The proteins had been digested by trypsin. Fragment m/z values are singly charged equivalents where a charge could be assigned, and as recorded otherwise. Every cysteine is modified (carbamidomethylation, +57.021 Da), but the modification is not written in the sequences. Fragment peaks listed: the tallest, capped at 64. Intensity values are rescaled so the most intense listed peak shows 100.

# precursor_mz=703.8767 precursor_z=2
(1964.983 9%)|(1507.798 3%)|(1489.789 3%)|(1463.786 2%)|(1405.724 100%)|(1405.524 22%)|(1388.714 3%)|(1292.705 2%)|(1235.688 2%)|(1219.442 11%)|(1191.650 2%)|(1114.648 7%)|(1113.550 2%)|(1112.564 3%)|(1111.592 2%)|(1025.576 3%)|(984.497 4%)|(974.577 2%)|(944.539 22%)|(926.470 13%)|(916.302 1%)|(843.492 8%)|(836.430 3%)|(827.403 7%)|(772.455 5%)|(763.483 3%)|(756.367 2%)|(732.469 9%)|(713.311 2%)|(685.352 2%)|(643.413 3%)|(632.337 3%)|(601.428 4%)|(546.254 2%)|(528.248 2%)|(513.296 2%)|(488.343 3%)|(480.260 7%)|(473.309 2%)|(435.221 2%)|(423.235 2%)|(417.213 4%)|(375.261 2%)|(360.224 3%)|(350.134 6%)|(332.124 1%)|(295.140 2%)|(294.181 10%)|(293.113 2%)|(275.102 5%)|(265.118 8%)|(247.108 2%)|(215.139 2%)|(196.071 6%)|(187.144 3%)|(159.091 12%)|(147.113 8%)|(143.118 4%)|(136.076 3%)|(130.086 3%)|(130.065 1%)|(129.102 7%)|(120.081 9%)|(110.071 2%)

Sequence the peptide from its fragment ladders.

The 2+ precursor at m/z 703.8767 corresponds to a neutral mass of 1405.739 Da.

Reading the y ions from the C-terminus, with water plus a proton (19.018) as the start:
y1 147.113: +128.095 = K
y 360.224: +213.111 = possibly G + R, or N + V (order not shown)
y 473.309: +113.085 = L/I
y 643.413: +170.104 = possibly A + V, or G + L/I (order not shown)
y 772.455: +129.042 = E
y 843.492: +71.037 = A
y 944.539: +101.047 = T
y 1114.648: +170.109 = possibly A + V, or G + L/I (order not shown)
From the last y ion to the whole peptide (MH+): 292.10 = possibly E + Y (order not shown)

b ladder from the N-terminus, baseline proton = 1.007:
b2 293.113: +292.106 = possibly E + Y (order not shown)
b3 350.134: +57.021 = G

Given the precursor mass, the b ion at 350.134 and the y ion at 944.539 break bonds that are 113.08 apart: L/I

Partial sequence: (292.106 Da)GLTAE(170.104 Da)L(213.111 Da)K. Mass does not tell L from I, so L stands for either.

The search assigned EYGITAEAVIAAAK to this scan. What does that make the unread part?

The gap of 292.106 is EY, calculated 292.106.
The gap of 170.104 is AV, calculated 170.106.
The gap of 213.111 is AAA, calculated 213.111.
Its calculated mass is 1405.745 Da, and the precursor gives 1405.739.

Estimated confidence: 0.99
Peak assignments: 147.11 -> y1, 360.22 -> y4, 473.31 -> y5, 643.41 -> y7, 772.46 -> y8, 843.49 -> y9, 944.54 -> y10, 1114.65 -> y12, 293.11 -> b2, 350.13 -> b3, 129.10 -> y1-H2O, 130.09 -> y1-NH3, 275.10 -> b2-H2O, 332.12 -> b3-H2O, 546.25 -> b5-H2O, 265.12 -> a2, 435.22 -> YGIT internal, 136.08 -> immonium Y